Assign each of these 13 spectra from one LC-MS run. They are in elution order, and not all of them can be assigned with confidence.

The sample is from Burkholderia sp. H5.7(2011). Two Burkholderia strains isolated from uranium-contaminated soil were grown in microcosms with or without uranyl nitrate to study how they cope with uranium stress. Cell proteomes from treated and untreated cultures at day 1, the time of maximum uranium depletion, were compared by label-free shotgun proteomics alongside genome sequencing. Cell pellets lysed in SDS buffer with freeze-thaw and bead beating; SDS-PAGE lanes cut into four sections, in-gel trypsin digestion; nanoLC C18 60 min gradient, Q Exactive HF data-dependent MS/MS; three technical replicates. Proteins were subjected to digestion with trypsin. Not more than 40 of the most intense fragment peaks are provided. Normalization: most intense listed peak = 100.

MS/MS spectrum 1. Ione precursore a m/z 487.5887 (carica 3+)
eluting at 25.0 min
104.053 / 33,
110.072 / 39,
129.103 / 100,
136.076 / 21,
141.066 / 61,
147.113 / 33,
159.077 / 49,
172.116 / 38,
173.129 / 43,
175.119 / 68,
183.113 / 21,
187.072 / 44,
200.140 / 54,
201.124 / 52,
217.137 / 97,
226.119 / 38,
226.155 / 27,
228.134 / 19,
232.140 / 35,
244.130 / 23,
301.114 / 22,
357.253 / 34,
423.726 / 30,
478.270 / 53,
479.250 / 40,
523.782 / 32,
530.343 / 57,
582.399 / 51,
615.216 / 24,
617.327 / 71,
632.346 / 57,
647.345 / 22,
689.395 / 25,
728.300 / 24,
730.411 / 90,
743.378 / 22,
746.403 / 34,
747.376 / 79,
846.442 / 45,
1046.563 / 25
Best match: GENISLVDGGSQKR via the M+1 peak, probability 99%
PTMs: none; Molecular formula: C59H102N20O23; Intensity explained: 26%
Matched peaks:
104.053 / 33 "unassigned",
110.072 / 39 "unassigned",
129.103 / 100 "unassigned",
136.076 / 21 "unassigned",
141.066 / 61 "unassigned",
147.113 / 33 "unassigned",
159.077 / 49 "a2",
172.116 / 38 "unassigned",
173.129 / 43 "unassigned",
175.119 / 68 "y1",
183.113 / 21 "unassigned",
187.072 / 44 "b2",
200.140 / 54 "unassigned",
201.124 / 52 "unassigned",
217.137 / 97 "unassigned",
226.119 / 38 "unassigned",
226.155 / 27 "unassigned",
228.134 / 19 "unassigned",
232.140 / 35 "unassigned",
244.130 / 23 "unassigned",
301.114 / 22 "b3",
357.253 / 34 "unassigned",
423.726 / 30 "y8++",
478.270 / 53 "unassigned",
479.250 / 40 "unassigned",
523.782 / 32 "y10++",
530.343 / 57 "unassigned",
582.399 / 51 "unassigned",
615.216 / 24 "unassigned",
617.327 / 71 "unassigned",
632.346 / 57 "y6",
647.345 / 22 "unassigned",
689.395 / 25 "unassigned",
728.300 / 24 "unassigned",
730.411 / 90 "unassigned",
743.378 / 22 "unassigned",
746.403 / 34 "unassigned",
747.376 / 79 "y7",
846.442 / 45 "y8",
1046.563 / 25 "y10"

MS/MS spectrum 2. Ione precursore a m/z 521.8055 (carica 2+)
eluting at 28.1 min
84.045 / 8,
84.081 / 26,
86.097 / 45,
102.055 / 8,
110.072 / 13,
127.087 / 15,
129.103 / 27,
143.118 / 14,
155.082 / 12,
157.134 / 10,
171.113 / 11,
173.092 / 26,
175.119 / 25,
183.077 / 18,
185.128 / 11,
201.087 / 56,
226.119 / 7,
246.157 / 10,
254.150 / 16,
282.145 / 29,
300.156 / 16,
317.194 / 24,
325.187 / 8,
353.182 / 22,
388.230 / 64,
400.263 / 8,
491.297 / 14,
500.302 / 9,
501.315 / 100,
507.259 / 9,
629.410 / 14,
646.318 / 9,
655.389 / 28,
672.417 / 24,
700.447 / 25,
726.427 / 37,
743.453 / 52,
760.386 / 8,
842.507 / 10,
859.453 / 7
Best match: EAVAK[Carbamyl]LAAAR, probability 90%
PTMs: carbamylation on K5; Molecular formula: C44H79N15O14; Intensity explained: 66%
Matched peaks:
84.045 / 8 "E-H2O immonium",
84.081 / 26 "unassigned",
86.097 / 45 "L/I immonium",
102.055 / 8 "a1",
110.072 / 13 "unassigned",
127.087 / 15 "unassigned",
129.103 / 27 "unassigned",
143.118 / 14 "internal AV-CO",
155.082 / 12 "unassigned",
157.134 / 10 "internal LA-CO",
171.113 / 11 "internal AV",
173.092 / 26 "a2",
175.119 / 25 "y1",
183.077 / 18 "b2-H2O",
185.128 / 11 "internal LA",
201.087 / 56 "b2",
226.119 / 7 "unassigned",
246.157 / 10 "y2",
254.150 / 16 "unassigned",
282.145 / 29 "b3-H2O",
300.156 / 16 "b3",
317.194 / 24 "y3",
325.187 / 8 "unassigned",
353.182 / 22 "b4-H2O",
388.230 / 64 "y4",
400.263 / 8 "unassigned",
491.297 / 14 "unassigned",
500.302 / 9 "unassigned",
501.315 / 100 "y5",
507.259 / 9 "unassigned",
629.410 / 14 "unassigned",
646.318 / 9 "unassigned",
655.389 / 28 "unassigned",
672.417 / 24 "y6",
700.447 / 25 "unassigned",
726.427 / 37 "unassigned",
743.453 / 52 "y7",
760.386 / 8 "unassigned",
842.507 / 10 "unassigned",
859.453 / 7 "unassigned"

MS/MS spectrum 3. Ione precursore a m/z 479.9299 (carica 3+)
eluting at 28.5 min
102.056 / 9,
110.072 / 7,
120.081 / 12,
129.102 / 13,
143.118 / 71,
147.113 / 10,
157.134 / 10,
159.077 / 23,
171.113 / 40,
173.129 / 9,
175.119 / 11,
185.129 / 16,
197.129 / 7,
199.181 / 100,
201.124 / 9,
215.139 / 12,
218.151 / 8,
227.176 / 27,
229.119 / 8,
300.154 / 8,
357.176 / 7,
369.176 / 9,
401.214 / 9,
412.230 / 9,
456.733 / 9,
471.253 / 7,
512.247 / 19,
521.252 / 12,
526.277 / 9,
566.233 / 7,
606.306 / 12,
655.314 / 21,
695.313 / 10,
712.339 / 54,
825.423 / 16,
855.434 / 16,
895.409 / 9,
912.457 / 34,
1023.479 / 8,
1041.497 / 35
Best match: IIAVESLGENH[Carbamidomethyl]AK, probability 75%
Matched peaks:
102.056 / 9 "E immonium",
110.072 / 7 "H immonium",
120.081 / 12 "unassigned",
129.102 / 13 "y1-H2O",
143.118 / 71 "internal AV-CO",
147.113 / 10 "y1",
157.134 / 10 "internal IA-CO",
159.077 / 23 "unassigned",
171.113 / 40 "internal AV",
173.129 / 9 "unassigned",
175.119 / 11 "unassigned",
185.129 / 16 "internal IA",
197.129 / 7 "unassigned",
199.181 / 100 "a2",
201.124 / 9 "y2-NH3",
215.139 / 12 "unassigned",
218.151 / 8 "y2",
227.176 / 27 "b2",
229.119 / 8 "internal VE",
300.154 / 8 "internal AVE",
357.176 / 7 "unassigned",
369.176 / 9 "unassigned",
401.214 / 9 "unassigned",
412.230 / 9 "y3",
456.733 / 9 "y8++",
471.253 / 7 "unassigned",
512.247 / 19 "y9-H2O++",
521.252 / 12 "y9++",
526.277 / 9 "y4",
566.233 / 7 "unassigned",
606.306 / 12 "y11++",
655.314 / 21 "y5",
695.313 / 10 "y6-NH3",
712.339 / 54 "y6",
825.423 / 16 "y7",
855.434 / 16 "unassigned",
895.409 / 9 "unassigned",
912.457 / 34 "y8",
1023.479 / 8 "y9-H2O",
1041.497 / 35 "y9"

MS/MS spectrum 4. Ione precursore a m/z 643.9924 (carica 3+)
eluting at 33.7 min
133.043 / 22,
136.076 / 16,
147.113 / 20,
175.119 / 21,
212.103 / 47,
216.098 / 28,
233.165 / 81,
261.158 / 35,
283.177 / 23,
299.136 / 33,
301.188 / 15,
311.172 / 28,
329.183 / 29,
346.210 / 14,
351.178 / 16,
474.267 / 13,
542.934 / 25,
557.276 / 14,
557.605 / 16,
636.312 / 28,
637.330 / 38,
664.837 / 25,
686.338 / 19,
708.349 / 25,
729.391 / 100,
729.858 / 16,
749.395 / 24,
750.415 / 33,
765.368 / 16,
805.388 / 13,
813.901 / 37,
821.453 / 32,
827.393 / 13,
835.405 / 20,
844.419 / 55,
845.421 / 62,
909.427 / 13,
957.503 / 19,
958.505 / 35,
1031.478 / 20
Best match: VNHVGEIC[Carbamidomethyl]AQALYQAQK via the M+1 peak, probability 80% / VNHVGEIC[Carbamidomethyl]AQ[Deamidated]ALYQAQK, probability 15%
The 1 Da shift has two readings: isotope or deamidation.
Matched peaks (top candidate):
133.043 / 22 "C(cam) immonium",
136.076 / 16 "Y immonium",
147.113 / 20 "y1",
175.119 / 21 "unassigned",
212.103 / 47 "unassigned",
216.098 / 28 "unassigned",
233.165 / 81 "unassigned",
261.158 / 35 "unassigned",
283.177 / 23 "unassigned",
299.136 / 33 "unassigned",
301.188 / 15 "unassigned",
311.172 / 28 "unassigned",
329.183 / 29 "y3-NH3",
346.210 / 14 "y3",
351.178 / 16 "b3",
474.267 / 13 "y4",
542.934 / 25 "unassigned",
557.276 / 14 "unassigned",
557.605 / 16 "unassigned",
636.312 / 28 "b6",
637.330 / 38 "y5",
664.837 / 25 "unassigned",
686.338 / 19 "unassigned",
708.349 / 25 "unassigned",
729.391 / 100 "unassigned",
729.858 / 16 "unassigned",
749.395 / 24 "b7",
750.415 / 33 "y6",
765.368 / 16 "unassigned",
805.388 / 13 "unassigned",
813.901 / 37 "unassigned",
821.453 / 32 "y7",
827.393 / 13 "unassigned",
835.405 / 20 "unassigned",
844.419 / 55 "unassigned",
845.421 / 62 "unassigned",
909.427 / 13 "b8",
957.503 / 19 "unassigned",
958.505 / 35 "unassigned",
1031.478 / 20 "unassigned"

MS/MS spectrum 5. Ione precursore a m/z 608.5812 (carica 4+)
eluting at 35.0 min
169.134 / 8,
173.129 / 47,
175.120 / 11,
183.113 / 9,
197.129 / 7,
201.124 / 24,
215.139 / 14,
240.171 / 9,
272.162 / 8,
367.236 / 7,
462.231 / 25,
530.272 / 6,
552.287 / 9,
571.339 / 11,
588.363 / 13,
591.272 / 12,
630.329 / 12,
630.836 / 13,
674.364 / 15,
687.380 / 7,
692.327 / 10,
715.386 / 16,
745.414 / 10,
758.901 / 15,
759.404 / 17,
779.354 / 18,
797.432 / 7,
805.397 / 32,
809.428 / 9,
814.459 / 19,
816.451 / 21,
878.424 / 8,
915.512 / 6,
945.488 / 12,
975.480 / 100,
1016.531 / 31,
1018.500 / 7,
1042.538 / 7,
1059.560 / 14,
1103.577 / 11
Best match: K[Carbamyl]IRFPETSGIGVKPVSTEGTER, probability 75% / [Carbamyl]-KIRFPETSGIGVKPVSTEGTER, probability 10%
The doubt is over which residue is modified.
Matched peaks (top candidate):
169.134 / 8 "internal PV-CO",
173.129 / 47 "unassigned",
175.120 / 11 "y1",
183.113 / 9 "unassigned",
197.129 / 7 "internal PV",
201.124 / 24 "unassigned",
215.139 / 14 "unassigned",
240.171 / 9 "unassigned",
272.162 / 8 "b6+++",
367.236 / 7 "unassigned",
462.231 / 25 "y4",
530.272 / 6 "internal RFPE",
552.287 / 9 "y10++",
571.339 / 11 "b4-NH3",
588.363 / 13 "b4",
591.272 / 12 "y5",
630.329 / 12 "y12++",
630.836 / 13 "y12++ isotope",
674.364 / 15 "unassigned",
687.380 / 7 "unassigned",
692.327 / 10 "y6",
715.386 / 16 "y14++",
745.414 / 10 "unassigned",
758.901 / 15 "y15++",
759.404 / 17 "y15++ isotope",
779.354 / 18 "y7",
797.432 / 7 "b6-NH3",
805.397 / 32 "unassigned",
809.428 / 9 "y16++",
814.459 / 19 "b6",
816.451 / 21 "unassigned",
878.424 / 8 "y8",
915.512 / 6 "b7",
945.488 / 12 "unassigned",
975.480 / 100 "y9",
1016.531 / 31 "unassigned",
1018.500 / 7 "unassigned",
1042.538 / 7 "b9-NH3",
1059.560 / 14 "b9",
1103.577 / 11 "y10"

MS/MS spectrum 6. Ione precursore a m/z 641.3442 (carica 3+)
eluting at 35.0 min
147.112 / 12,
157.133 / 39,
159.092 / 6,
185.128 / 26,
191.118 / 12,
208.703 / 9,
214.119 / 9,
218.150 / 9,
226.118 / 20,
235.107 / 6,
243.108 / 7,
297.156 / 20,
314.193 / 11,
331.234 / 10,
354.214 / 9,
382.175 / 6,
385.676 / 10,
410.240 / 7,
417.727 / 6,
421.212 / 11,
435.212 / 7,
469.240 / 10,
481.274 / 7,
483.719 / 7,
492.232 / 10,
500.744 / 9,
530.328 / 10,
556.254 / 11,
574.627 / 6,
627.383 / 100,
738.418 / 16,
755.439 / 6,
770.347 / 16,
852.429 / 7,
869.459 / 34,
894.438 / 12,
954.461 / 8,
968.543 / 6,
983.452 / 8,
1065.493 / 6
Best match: LAPQKD[Methyl]WEANQPAQLAK, probability 45% / LAPQKDWE[Methyl]ANQPAQLAK, probability 30% / LAPQK[Methyl]DWEANQPAQLAK, probability 15%
The doubt is over which residue is modified.
Matched peaks (top candidate):
147.112 / 12 "y1",
157.133 / 39 "a2",
159.092 / 6 "W immonium",
185.128 / 26 "b2",
191.118 / 12 "unassigned",
208.703 / 9 "unassigned",
214.119 / 9 "unassigned",
218.150 / 9 "y2",
226.118 / 20 "internal PQ",
235.107 / 6 "unassigned",
243.108 / 7 "internal NQ",
297.156 / 20 "internal APQ",
314.193 / 11 "y6++",
331.234 / 10 "y3",
354.214 / 9 "internal PQK",
382.175 / 6 "unassigned",
385.676 / 10 "unassigned",
410.240 / 7 "b4",
417.727 / 6 "unassigned",
421.212 / 11 "unassigned",
435.212 / 7 "unassigned",
469.240 / 10 "unassigned",
481.274 / 7 "internal PAQLA",
483.719 / 7 "unassigned",
492.232 / 10 "unassigned",
500.744 / 9 "unassigned",
530.328 / 10 "y5",
556.254 / 11 "unassigned",
574.627 / 6 "unassigned",
627.383 / 100 "y6",
738.418 / 16 "y7-NH3",
755.439 / 6 "y7",
770.347 / 16 "unassigned",
852.429 / 7 "unassigned",
869.459 / 34 "y15++",
894.438 / 12 "unassigned",
954.461 / 8 "unassigned",
968.543 / 6 "unassigned",
983.452 / 8 "unassigned",
1065.493 / 6 "unassigned"

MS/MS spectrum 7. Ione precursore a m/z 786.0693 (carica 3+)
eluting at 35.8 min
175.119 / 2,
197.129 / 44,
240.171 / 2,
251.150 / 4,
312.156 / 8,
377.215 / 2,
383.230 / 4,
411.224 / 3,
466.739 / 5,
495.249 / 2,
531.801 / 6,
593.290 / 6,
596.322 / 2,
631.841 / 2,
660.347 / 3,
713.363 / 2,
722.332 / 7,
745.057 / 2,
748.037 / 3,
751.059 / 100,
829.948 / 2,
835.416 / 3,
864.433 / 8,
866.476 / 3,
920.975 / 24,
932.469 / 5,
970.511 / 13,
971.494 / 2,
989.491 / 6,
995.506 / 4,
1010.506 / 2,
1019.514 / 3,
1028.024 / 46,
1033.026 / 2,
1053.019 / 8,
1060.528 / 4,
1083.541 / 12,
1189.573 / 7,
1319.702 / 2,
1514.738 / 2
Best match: LHDGQEAGRTEPFAGETLLSAR via the M+1 peak, probability 40%
Matched peaks:
175.119 / 2 "y1",
197.129 / 44 "unassigned",
240.171 / 2 "unassigned",
251.150 / 4 "b2",
312.156 / 8 "unassigned",
377.215 / 2 "unassigned",
383.230 / 4 "unassigned",
411.224 / 3 "unassigned",
466.739 / 5 "unassigned",
495.249 / 2 "unassigned",
531.801 / 6 "unassigned",
593.290 / 6 "unassigned",
596.322 / 2 "unassigned",
631.841 / 2 "unassigned",
660.347 / 3 "unassigned",
713.363 / 2 "unassigned",
722.332 / 7 "unassigned",
745.057 / 2 "unassigned",
748.037 / 3 "y21+++",
751.059 / 100 "unassigned",
829.948 / 2 "unassigned",
835.416 / 3 "unassigned",
864.433 / 8 "unassigned",
866.476 / 3 "unassigned",
920.975 / 24 "unassigned",
932.469 / 5 "unassigned",
970.511 / 13 "unassigned",
971.494 / 2 "unassigned",
989.491 / 6 "unassigned",
995.506 / 4 "y19++",
1010.506 / 2 "unassigned",
1019.514 / 3 "unassigned",
1028.024 / 46 "unassigned",
1033.026 / 2 "unassigned",
1053.019 / 8 "y20++",
1060.528 / 4 "unassigned",
1083.541 / 12 "unassigned",
1189.573 / 7 "unassigned",
1319.702 / 2 "unassigned",
1514.738 / 2 "unassigned"

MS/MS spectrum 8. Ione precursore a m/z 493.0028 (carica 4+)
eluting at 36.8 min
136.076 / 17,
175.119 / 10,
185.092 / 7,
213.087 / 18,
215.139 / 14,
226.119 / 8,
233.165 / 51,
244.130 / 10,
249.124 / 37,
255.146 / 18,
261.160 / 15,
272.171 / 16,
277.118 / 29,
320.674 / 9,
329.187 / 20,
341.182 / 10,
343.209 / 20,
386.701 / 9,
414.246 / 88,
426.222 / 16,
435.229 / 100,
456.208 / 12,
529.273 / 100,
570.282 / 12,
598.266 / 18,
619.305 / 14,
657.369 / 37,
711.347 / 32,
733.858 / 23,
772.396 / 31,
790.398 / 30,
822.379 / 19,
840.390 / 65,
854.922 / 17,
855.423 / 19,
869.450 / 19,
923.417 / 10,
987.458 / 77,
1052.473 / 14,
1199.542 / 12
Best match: IFEVYRYD[Methyl]PDKDAAPR, probability 40% / IFE[Methyl]VYRYDPDKDAAPR, probability 25% / IFEVYR[Methyl]YDPDKDAAPR, probability 20%
The doubt is over which residue is modified.
Matched peaks (top candidate):
136.076 / 17 "Y immonium",
175.119 / 10 "y1",
185.092 / 7 "internal PD-CO",
213.087 / 18 "internal PD",
215.139 / 14 "unassigned",
226.119 / 8 "unassigned",
233.165 / 51 "a2",
244.130 / 10 "internal DK",
249.124 / 37 "internal FE-CO",
255.146 / 18 "y2-NH3",
261.160 / 15 "b2",
272.171 / 16 "y2",
277.118 / 29 "internal FE",
320.674 / 9 "y6-NH3++",
329.187 / 20 "y6++",
341.182 / 10 "internal PDK",
343.209 / 20 "y3",
386.701 / 9 "y7++",
414.246 / 88 "y4",
426.222 / 16 "y8-H2O++",
435.229 / 100 "y8++",
456.208 / 12 "internal PDKD",
529.273 / 100 "y5",
570.282 / 12 "y14+++",
598.266 / 18 "unassigned",
619.305 / 14 "y15+++",
657.369 / 37 "y6",
711.347 / 32 "unassigned",
733.858 / 23 "unassigned",
772.396 / 31 "y7",
790.398 / 30 "y13++",
822.379 / 19 "unassigned",
840.390 / 65 "unassigned",
854.922 / 17 "y14++",
855.423 / 19 "y14++ isotope",
869.450 / 19 "y8",
923.417 / 10 "unassigned",
987.458 / 77 "unassigned",
1052.473 / 14 "unassigned",
1199.542 / 12 "unassigned"

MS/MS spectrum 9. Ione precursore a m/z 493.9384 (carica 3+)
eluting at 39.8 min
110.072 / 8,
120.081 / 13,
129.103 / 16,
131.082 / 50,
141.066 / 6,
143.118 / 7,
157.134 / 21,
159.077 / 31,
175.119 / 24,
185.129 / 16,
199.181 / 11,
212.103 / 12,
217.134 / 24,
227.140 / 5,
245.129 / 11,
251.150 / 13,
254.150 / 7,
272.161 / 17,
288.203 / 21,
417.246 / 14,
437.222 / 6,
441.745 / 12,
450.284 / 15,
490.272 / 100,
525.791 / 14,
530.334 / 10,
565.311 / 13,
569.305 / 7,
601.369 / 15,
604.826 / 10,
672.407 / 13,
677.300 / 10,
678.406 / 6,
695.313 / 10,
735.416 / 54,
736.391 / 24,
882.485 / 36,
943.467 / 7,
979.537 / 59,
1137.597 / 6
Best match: NLH[Carbamidomethyl]DASIAAILER, probability 20% / NLHD[Carbamidomethyl]ASIAAILER, probability 10% / [Carbamidomethyl]-NLHDASIAAILER, probability 5%
The doubt is over which residue is modified.
Matched peaks (top candidate):
110.072 / 8 "H immonium",
120.081 / 13 "unassigned",
129.103 / 16 "unassigned",
131.082 / 50 "unassigned",
141.066 / 6 "unassigned",
143.118 / 7 "unassigned",
157.134 / 21 "unassigned",
159.077 / 31 "unassigned",
175.119 / 24 "y1",
185.129 / 16 "unassigned",
199.181 / 11 "unassigned",
212.103 / 12 "unassigned",
217.134 / 24 "unassigned",
227.140 / 5 "unassigned",
245.129 / 11 "unassigned",
251.150 / 13 "unassigned",
254.150 / 7 "unassigned",
272.161 / 17 "unassigned",
288.203 / 21 "unassigned",
417.246 / 14 "y3",
437.222 / 6 "unassigned",
441.745 / 12 "unassigned",
450.284 / 15 "unassigned",
490.272 / 100 "unassigned",
525.791 / 14 "unassigned",
530.334 / 10 "y4",
565.311 / 13 "unassigned",
569.305 / 7 "unassigned",
601.369 / 15 "y5",
604.826 / 10 "unassigned",
672.407 / 13 "y6",
677.300 / 10 "b6-H2O",
678.406 / 6 "unassigned",
695.313 / 10 "b6",
735.416 / 54 "unassigned",
736.391 / 24 "unassigned",
882.485 / 36 "unassigned",
943.467 / 7 "unassigned",
979.537 / 59 "unassigned",
1137.597 / 6 "unassigned"

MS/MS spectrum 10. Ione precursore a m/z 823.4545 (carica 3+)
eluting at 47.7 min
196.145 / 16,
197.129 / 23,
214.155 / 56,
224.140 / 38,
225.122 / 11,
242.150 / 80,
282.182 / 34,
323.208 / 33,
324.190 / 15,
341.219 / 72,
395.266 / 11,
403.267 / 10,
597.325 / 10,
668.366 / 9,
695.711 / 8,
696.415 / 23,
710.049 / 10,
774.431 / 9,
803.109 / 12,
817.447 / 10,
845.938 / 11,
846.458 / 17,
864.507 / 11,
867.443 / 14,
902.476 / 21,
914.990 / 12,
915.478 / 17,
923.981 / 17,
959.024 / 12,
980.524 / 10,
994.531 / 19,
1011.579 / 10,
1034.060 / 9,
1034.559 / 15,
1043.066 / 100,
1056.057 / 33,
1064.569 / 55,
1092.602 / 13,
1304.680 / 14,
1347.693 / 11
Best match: unassigned

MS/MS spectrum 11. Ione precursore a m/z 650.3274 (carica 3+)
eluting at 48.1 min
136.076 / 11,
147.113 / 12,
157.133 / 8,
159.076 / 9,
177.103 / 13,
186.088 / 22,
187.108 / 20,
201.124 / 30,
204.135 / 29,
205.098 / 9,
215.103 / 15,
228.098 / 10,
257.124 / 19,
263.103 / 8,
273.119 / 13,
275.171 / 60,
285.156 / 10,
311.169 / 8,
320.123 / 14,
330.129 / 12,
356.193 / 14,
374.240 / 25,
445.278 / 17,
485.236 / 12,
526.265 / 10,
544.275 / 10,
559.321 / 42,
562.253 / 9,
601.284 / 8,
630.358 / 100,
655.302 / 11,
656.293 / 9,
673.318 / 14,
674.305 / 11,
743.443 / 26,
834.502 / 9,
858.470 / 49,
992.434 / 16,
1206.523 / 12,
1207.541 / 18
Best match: no reliable match

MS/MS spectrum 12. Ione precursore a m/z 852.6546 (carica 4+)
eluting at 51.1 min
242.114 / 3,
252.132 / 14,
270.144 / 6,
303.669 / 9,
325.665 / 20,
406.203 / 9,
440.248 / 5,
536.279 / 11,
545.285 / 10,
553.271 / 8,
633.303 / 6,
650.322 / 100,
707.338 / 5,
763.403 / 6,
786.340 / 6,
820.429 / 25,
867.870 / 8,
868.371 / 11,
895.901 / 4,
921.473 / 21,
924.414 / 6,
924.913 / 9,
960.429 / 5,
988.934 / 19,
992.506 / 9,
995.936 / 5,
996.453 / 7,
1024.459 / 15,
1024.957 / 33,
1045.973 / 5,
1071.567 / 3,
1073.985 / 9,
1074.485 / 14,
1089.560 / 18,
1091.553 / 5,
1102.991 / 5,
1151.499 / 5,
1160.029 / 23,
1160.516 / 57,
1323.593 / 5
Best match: STAEGETGHAHGH[Carbamidomethyl]LEYLEAVGDPATGLPFGSSR, probability 10% / STAEGETGHAH[Carbamidomethyl]GHLEYLEAVGDPATGLPFGSSR, probability 10% / STAEGETGH[Carbamidomethyl]AHGHLEYLEAVGDPATGLPFGSSR, probability 10%
The doubt is over which residue is modified.
Matched peaks (top candidate):
242.114 / 3 "b3-H2O",
252.132 / 14 "internal PAT-H2O",
270.144 / 6 "internal PAT",
303.669 / 9 "unassigned",
325.665 / 20 "y6++",
406.203 / 9 "y4",
440.248 / 5 "internal PATGL",
536.279 / 11 "y11-H2O++",
545.285 / 10 "y11++",
553.271 / 8 "y5",
633.303 / 6 "y6-NH3",
650.322 / 100 "y6",
707.338 / 5 "unassigned",
763.403 / 6 "y7",
786.340 / 6 "b15++",
820.429 / 25 "y8",
867.870 / 8 "b16++",
868.371 / 11 "b16++ isotope",
895.901 / 4 "unassigned",
921.473 / 21 "y9",
924.414 / 6 "b17++",
924.913 / 9 "b17++ isotope",
960.429 / 5 "unassigned",
988.934 / 19 "b18++",
992.506 / 9 "y10",
995.936 / 5 "unassigned",
996.453 / 7 "unassigned",
1024.459 / 15 "b19++",
1024.957 / 33 "b19++ isotope",
1045.973 / 5 "unassigned",
1071.567 / 3 "unassigned",
1073.985 / 9 "b20++",
1074.485 / 14 "b20++ isotope",
1089.560 / 18 "y11",
1091.553 / 5 "unassigned",
1102.991 / 5 "unassigned",
1151.499 / 5 "unassigned",
1160.029 / 23 "unassigned",
1160.516 / 57 "unassigned",
1323.593 / 5 "unassigned"

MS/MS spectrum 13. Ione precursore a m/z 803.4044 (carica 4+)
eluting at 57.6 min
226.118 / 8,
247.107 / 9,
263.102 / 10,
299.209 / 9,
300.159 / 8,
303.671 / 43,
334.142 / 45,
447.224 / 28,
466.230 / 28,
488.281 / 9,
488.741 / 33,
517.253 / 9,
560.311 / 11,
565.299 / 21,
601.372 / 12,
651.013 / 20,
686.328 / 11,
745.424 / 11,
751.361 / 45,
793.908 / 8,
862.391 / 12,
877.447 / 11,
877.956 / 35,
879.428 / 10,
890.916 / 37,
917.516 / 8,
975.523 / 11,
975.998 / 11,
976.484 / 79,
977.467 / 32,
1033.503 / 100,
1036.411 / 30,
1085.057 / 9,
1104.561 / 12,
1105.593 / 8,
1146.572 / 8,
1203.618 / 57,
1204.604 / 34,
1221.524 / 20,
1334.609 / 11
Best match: FGELLGKPN[Deamidated]GGGDAGFFDLLGLGPQGEVGFDK via the M+1 peak, probability 90%
PTMs: deamidation on N9; Molecular formula: C147H217N35O46; Intensity explained: 63%
Matched peaks:
226.118 / 8 "internal PQ",
247.107 / 9 "unassigned",
263.102 / 10 "internal FD",
299.209 / 9 "internal LGK",
300.159 / 8 "unassigned",
303.671 / 43 "unassigned",
334.142 / 45 "b3",
447.224 / 28 "b4",
466.230 / 28 "y4",
488.281 / 9 "unassigned",
488.741 / 33 "y9++",
517.253 / 9 "y10++",
560.311 / 11 "b5",
565.299 / 21 "y5",
601.372 / 12 "unassigned",
651.013 / 20 "unassigned",
686.328 / 11 "b15++",
745.424 / 11 "b7",
751.361 / 45 "y7",
793.908 / 8 "unassigned",
862.391 / 12 "y8-NH3",
877.447 / 11 "unassigned",
877.956 / 35 "unassigned",
879.428 / 10 "y8",
890.916 / 37 "b18++",
917.516 / 8 "unassigned",
975.523 / 11 "unassigned",
975.998 / 11 "unassigned",
976.484 / 79 "y9",
977.467 / 32 "unassigned",
1033.503 / 100 "y10",
1036.411 / 30 "unassigned",
1085.057 / 9 "unassigned",
1104.561 / 12 "unassigned",
1105.593 / 8 "unassigned",
1146.572 / 8 "y11",
1203.618 / 57 "y12",
1204.604 / 34 "unassigned",
1221.524 / 20 "unassigned",
1334.609 / 11 "unassigned"